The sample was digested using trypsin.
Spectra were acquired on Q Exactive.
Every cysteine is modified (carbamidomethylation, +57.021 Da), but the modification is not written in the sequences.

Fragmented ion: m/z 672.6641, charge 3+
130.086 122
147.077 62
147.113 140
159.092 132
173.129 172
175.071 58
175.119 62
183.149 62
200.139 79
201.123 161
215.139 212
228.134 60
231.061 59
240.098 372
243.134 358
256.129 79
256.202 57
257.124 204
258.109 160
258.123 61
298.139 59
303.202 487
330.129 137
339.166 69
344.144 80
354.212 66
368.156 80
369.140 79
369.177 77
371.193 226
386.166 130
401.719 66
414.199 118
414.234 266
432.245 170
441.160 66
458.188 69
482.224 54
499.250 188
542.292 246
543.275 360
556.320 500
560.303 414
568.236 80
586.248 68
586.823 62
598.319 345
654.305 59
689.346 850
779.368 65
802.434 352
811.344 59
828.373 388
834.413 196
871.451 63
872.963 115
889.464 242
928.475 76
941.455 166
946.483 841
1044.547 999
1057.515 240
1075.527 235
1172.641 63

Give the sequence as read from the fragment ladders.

With m/z 672.6641 and charge 3+, the precursor has a neutral mass of 2014.970 Da.

From the C-terminus, the y series, with water plus one proton (19.018) as its origin:
y1 147.113: +128.095 = K
y? 303.202: +156.089 = a gap (could be R, or G + V, in either order)
y? 432.245: +129.043 = E
y? 560.303: +128.058 = Q
y? 689.346: +129.043 = E
y? 802.434: +113.088 = L/I
y? 889.464: +87.030 = S
y? 946.483: +57.019 = G
y? 1075.527: +129.044 = E
From the final y ion to the full peptide (MH+): 940.45 = unidentified residues

b ladder from the N-terminus, baseline proton = 1.007:
b2 243.134: +242.127 = a gap (could be E + L/I, or K + N, in either order)
b3 371.193: +128.059 = Q
b4 499.250: +128.057 = Q
b5 598.319: +99.069 = V
b7 828.373: +230.054 = a mass that would fit D + D
b8 941.455: +113.082 = L/I

What the steps support is [242.127 Da]QQV[230.054 Da]LEGSLEQE[156.089 Da]K; they leave the rest open. I and L are not distinguished.

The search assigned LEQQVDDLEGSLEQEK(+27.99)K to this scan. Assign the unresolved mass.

242.127 = LE (calculated 242.127)
230.054 = DD (calculated 230.054)
156.089 = K(+27.99) (calculated 156.090)
Its calculated mass is 2014.969 Da, and the precursor gives 2014.970.

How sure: 90%
Peaks accounted for: 130.086 (y1-NH3), 147.113 (y1), 173.129 (internal SL-CO), 200.139 (internal QV-CO), 201.123 (internal SL), 215.139 (a2), 228.134 (internal QV), 231.061 (internal DD), 240.098 (internal EQ-H2O), 243.134 (b2), 257.124 (internal QQ), 258.109 (internal EQ), 303.202 (y2), 330.129 (internal VDD), 344.144 (internal DDL), 368.156 (internal EQQ-H2O), 371.193 (b3), 386.166 (internal EQQ), 401.719 (y6 2+), 414.199 (internal QEK(+27.99)), 414.234 (y3-H2O), 432.245 (y3), 458.188 (internal QVDD), 482.224 (b4-NH3), 499.250 (b4), 542.292 (y4-H2O), 543.275 (y4-NH3), 560.303 (y4), 598.319 (b5), 689.346 (y5), 802.434 (y6), 811.344 (b7-NH3), 828.373 (b7), 871.451 (y7-H2O), 889.464 (y7), 928.475 (y8-H2O), 941.455 (b8), 946.483 (y8), 1057.515 (y9-H2O), 1075.527 (y9)